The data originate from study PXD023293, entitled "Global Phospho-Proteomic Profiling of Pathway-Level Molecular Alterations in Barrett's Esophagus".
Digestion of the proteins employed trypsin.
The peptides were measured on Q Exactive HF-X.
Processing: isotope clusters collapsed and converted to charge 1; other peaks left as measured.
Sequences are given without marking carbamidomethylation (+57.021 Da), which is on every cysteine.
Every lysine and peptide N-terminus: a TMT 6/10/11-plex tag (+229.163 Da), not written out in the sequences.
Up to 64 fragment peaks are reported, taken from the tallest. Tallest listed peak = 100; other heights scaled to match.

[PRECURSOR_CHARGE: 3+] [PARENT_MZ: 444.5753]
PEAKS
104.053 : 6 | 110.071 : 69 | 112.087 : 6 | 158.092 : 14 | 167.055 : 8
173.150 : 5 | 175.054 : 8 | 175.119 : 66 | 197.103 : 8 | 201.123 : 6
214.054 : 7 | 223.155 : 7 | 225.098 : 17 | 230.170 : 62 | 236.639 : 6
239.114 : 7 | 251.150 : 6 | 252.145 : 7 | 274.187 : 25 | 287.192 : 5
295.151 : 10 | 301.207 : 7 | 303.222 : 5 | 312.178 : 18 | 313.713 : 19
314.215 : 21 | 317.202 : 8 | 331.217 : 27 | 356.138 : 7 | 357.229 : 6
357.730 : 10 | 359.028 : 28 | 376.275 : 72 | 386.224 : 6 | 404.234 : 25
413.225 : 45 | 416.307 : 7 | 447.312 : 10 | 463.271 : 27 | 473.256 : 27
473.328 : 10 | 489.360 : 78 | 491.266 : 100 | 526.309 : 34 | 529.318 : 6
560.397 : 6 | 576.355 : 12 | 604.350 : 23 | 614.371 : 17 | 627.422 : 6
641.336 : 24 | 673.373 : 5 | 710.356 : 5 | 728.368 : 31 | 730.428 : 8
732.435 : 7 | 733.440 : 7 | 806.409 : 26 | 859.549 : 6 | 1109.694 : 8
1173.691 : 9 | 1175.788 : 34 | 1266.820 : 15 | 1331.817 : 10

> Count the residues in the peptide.
The peptide has 10 residues.

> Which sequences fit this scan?
1. SSSLSDLTHR [near certain, 99%]

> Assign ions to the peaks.
immonium H 110.071 | immonium R-NH3 112.087 | y1-NH3 158.092 | y1 175.119 | int. SL 201.123 | tag ion 230.170 | int. TH 239.114 | y2-NH3 295.151 | y2 312.178 | b1 317.202 | b2-H2O 386.224 | b2 404.234 | y3 413.225 | a3 463.271 | b3-H2O 473.256 | b3 491.266 | y4 526.309 | a4 576.355 | b4 604.350 | y5 641.336 | b5-H2O 673.373 | y6-H2O 710.356 | y6 728.368 | b6 806.409

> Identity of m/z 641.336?
Assignment for m/z 641.336: y5, i.e. the last 5 residues (DLTHR), charge 1+.